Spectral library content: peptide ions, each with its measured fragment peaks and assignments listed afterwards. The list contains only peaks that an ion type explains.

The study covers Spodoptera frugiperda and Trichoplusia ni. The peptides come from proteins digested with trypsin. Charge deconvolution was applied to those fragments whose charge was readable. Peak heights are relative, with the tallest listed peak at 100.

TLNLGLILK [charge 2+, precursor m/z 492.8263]
129.103  4 <y1-H2O>
130.086  2 <y1-NH3>
147.113  7 <y1>
187.144  100 <a2>
197.129  1 <b2-H2O>
200.139  3 <LN-CO internal>
215.139  16 <b2>
228.136  10 <LN internal>
260.198  10 <y2>
284.197  8 <LGL internal>
285.155  9 <NLG internal>
329.182  5 <b3>
373.282  7 <y3>
397.283  2 <LGLI internal>
398.240  16 <LNLG internal>
543.387  18 <y5>
656.474  18 <y6>
753.485  11 <y7-NH3>
770.514  71 <y7>
883.596  2 <y8>
Match confidence: 99%

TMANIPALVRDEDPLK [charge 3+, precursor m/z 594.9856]
129.103  3 <y1-H2O>
130.087  3 <y1-NH3>
147.113  8 <y1>
169.098  3 <PA internal>
186.088  14 <AN internal>
205.101  35 <a2>
211.145  3 <IP internal>
233.095  14 <b2>
317.127  3 <MAN internal>
357.250  31 <y3>
418.177  3 <b4>
1155.641  4 <y10>
1252.690  100 <y11>
1365.775  11 <y12>
1479.817  15 <y13>
1533.829  4 <y14-NH3>
1550.854  55 <y14>
1681.894  3 <y15>
Match confidence: 99%

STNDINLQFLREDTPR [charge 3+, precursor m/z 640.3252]
120.081  10 <F immonium>
161.092  9 <a2>
175.120  2 <y1>
189.087  9 <b2>
230.077  5 <ND internal>
373.220  14 <y3>
418.156  6 <b4>
686.358  3 <y11-NH3++>
857.439  10 <y14-NH3++>
1016.519  10 <y8-NH3>
1033.539  7 <y8>
1144.587  4 <y9-NH3>
1161.604  14 <y9>
1274.689  14 <y10>
1388.731  83 <y11>
1501.818  47 <y12>
1616.841  62 <y13>
1730.883  100 <y14>
Match confidence: 99%